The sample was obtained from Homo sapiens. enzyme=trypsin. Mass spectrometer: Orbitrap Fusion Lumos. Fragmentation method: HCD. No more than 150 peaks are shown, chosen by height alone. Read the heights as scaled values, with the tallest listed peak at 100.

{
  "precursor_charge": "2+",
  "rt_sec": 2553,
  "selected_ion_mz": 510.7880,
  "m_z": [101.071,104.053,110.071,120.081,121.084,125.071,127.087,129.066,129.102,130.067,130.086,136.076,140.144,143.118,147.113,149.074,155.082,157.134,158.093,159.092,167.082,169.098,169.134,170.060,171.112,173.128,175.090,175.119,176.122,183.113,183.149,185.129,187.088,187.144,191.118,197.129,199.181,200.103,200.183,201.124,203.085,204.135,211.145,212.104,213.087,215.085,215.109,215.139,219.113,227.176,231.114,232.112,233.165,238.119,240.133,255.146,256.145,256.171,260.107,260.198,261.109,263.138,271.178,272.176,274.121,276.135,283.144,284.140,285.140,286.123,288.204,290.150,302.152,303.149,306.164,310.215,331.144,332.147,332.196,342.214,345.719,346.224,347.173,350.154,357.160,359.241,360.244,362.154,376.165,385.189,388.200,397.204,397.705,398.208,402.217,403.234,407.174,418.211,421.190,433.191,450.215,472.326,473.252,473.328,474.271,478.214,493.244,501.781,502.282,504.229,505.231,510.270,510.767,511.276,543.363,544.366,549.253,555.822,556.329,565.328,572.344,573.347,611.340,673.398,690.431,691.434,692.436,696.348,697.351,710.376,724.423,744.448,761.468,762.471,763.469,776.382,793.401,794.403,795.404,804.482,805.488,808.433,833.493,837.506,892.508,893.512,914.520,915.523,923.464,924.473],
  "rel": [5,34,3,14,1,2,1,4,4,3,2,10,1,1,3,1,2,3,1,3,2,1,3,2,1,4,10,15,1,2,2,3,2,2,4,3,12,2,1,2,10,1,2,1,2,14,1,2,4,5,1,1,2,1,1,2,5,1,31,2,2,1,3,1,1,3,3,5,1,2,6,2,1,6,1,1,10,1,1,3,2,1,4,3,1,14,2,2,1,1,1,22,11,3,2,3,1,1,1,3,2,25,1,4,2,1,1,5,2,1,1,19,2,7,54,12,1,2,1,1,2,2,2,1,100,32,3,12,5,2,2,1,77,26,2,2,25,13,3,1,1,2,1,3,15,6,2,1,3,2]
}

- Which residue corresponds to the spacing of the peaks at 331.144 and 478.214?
  Subtraction gives 147.070, which matches the residue mass of phenylalanine (F) (147.068).

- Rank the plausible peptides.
  GAMAFALAIR
Confidence in the match: firm, 99%
Other candidates: n/a

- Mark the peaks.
  a2 101.071
imm. M 104.053
imm. F 120.081
imm. F 13C 121.084
b2 129.066
int AL-CO 157.134
y1-NH3 158.093
int AM-CO 175.090
y1 175.119
y1 13C 176.122
int AL 185.129
int AF-CO 191.118
int AM 203.085
int AF 219.113
a3 232.112
b3 260.107
b3 13C 261.109
y2-NH3 271.178
int AMA 274.121
y2 288.204
int AFA 290.150
a4 303.149
b4 331.144
b4 13C 332.147
int FAL 332.196
y3-NH3 342.214
y6++ 345.719
y6++ 13C 346.224
int MAF 350.154
y3 359.241
y3 13C 360.244
int AFAL 403.234
int AMAF 421.190
a5 450.215
y4 472.326
y4 13C 473.328
b5 478.214
precursor-H2O++ 501.781
precursor-H2O++ 13C 502.282
y5 543.363
y5 13C 544.366
b6 549.253
y6-NH3 673.398
y6 690.431
y6 13C 691.434
y6 13C2 692.436
y7-NH3 744.448
y7 761.468
y7 13C 762.471
y7 13C2 763.469
y8 892.508
y8 13C 893.512

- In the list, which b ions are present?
  b2, b3, b4, b5 and b6.

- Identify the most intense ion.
  m/z 690.431: y6, the last 6 residues (FALAIR), charge 1+.

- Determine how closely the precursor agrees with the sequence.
  Since the calculated m/z is 510.7866, the error works out to +2.8 ppm.